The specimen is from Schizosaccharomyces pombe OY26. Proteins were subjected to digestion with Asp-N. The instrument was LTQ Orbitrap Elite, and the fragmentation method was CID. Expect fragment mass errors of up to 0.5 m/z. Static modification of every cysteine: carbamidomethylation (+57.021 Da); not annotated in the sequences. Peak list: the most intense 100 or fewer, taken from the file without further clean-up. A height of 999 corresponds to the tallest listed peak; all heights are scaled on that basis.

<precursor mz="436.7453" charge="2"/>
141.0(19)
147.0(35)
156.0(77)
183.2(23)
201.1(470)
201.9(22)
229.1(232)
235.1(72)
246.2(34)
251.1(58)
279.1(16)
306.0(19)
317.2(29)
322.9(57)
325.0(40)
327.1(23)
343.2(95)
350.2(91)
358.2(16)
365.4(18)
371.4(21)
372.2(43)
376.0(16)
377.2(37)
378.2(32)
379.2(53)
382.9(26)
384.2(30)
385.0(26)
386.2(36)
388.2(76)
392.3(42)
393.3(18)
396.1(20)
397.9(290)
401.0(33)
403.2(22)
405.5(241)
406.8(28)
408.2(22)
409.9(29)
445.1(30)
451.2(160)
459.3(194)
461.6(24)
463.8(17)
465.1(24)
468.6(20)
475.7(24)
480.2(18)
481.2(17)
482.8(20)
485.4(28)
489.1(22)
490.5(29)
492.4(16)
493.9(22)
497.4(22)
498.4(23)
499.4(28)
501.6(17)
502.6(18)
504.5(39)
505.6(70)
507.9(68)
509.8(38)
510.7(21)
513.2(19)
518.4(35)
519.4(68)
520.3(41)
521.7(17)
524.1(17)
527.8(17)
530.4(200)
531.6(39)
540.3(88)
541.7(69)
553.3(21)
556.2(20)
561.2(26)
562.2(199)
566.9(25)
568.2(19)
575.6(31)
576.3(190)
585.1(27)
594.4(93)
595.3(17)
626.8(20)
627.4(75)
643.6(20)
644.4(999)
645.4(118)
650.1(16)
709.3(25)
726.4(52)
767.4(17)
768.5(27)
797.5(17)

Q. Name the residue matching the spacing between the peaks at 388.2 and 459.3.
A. Observed 71.1, residue mass 71.0, matched to alanine (A).

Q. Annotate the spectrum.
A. {"246.2": "y2 +VK", "317.2": "y3 +A", "388.2": "y4 +A", "459.3": "y5 +A", "530.4": "y6 +A", "644.4": "y7 +N", "229.1": "b2 +DI", "343.2": "b3 +N", "726.4": "b8", "709.3": "b8-NH3", "201.1": "a2", "645.4": "y7 13C"}

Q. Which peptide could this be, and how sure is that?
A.
  DINAAAAVK	0.99

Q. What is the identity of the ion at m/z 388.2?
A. The peak at m/z 388.2 belongs to y4, i.e. the last 4 residues (AAVK), charge 1+.